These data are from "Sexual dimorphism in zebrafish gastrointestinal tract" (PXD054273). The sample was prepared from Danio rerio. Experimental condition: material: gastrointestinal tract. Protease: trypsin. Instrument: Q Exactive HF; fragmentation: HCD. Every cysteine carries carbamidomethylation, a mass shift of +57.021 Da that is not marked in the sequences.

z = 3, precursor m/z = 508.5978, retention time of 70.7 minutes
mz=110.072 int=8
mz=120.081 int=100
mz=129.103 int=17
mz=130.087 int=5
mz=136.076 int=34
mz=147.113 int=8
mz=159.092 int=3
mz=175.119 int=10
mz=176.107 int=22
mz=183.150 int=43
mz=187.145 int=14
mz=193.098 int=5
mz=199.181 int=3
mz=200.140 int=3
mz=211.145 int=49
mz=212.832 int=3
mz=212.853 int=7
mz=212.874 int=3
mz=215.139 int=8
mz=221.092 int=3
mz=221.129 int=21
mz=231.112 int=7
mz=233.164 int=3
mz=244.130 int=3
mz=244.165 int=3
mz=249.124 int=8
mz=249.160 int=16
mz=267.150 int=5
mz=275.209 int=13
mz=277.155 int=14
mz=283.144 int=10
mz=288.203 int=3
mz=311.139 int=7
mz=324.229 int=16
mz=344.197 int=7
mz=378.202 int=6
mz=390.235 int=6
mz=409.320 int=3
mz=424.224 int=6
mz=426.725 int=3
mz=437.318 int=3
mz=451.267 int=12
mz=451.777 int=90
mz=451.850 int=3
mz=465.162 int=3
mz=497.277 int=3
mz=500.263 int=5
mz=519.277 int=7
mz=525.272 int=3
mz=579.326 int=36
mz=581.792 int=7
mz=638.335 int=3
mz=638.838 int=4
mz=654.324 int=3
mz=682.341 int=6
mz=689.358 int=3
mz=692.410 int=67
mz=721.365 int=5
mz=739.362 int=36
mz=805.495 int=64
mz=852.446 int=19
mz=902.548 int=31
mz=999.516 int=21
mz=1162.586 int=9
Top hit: FTLYFLGYEDKK
Confidence: 99%
Could also be: none in contention
Formula: C75H106N14O20
Calculated monoisotopic mass: 1522.7708 Da
Precursor error: +0.5 ppm
Ions assigned:
mz=110.072 int=8 ?
mz=120.081 int=100 immonium F
mz=129.103 int=17 y1-H2O
mz=130.087 int=5 y1-NH3
mz=136.076 int=34 immonium Y
mz=147.113 int=8 y1
mz=159.092 int=3 ?
mz=175.119 int=10 ?
mz=176.107 int=22 ?
mz=183.150 int=43 ?
mz=187.145 int=14 ?
mz=193.098 int=5 ?
mz=199.181 int=3 ?
mz=200.140 int=3 ?
mz=211.145 int=49 ?
mz=212.832 int=3 ?
mz=212.853 int=7 ?
mz=212.874 int=3 ?
mz=215.139 int=8 ?
mz=221.092 int=3 ?
mz=221.129 int=21 a2
mz=231.112 int=7 b2-H2O
mz=233.164 int=3 ?
mz=244.130 int=3 ?
mz=244.165 int=3 ?
mz=249.124 int=8 b2
mz=249.160 int=16 ?
mz=267.150 int=5 ?
mz=275.209 int=13 y2
mz=277.155 int=14 ?
mz=283.144 int=10 ?
mz=288.203 int=3 ?
mz=311.139 int=7 ?
mz=324.229 int=16 ?
mz=344.197 int=7 b3-H2O
mz=378.202 int=6 internal TLY
mz=390.235 int=6 y3
mz=409.320 int=3 ?
mz=424.224 int=6 internal LYF
mz=426.725 int=3 y7²⁺
mz=437.318 int=3 ?
mz=451.267 int=12 ?
mz=451.777 int=90 ?
mz=451.850 int=3 ?
mz=465.162 int=3 internal GYED
mz=497.277 int=3 a4
mz=500.263 int=5 y8²⁺
mz=519.277 int=7 y4
mz=525.272 int=3 b4
mz=579.326 int=36 ?
mz=581.792 int=7 y9²⁺
mz=638.335 int=3 y10²⁺
mz=638.838 int=4 y10²⁺+i
mz=654.324 int=3 b5-H2O
mz=682.341 int=6 y5
mz=689.358 int=3 ?
mz=692.410 int=67 ?
mz=721.365 int=5 ?
mz=739.362 int=36 y6
mz=805.495 int=64 ?
mz=852.446 int=19 y7
mz=902.548 int=31 ?
mz=999.516 int=21 y8
mz=1162.586 int=9 y9
Probable second peptide in the scan: LPLLQYLR, charge 2, m/z 508.32; its peaks: y1 at 175.119 | b2 at 211.145 | y2 at 288.203 | b3 at 324.229 | y3 at 451.267 | y4 at 579.326 | y5 at 692.410 | y6 at 805.495 | y7 at 902.548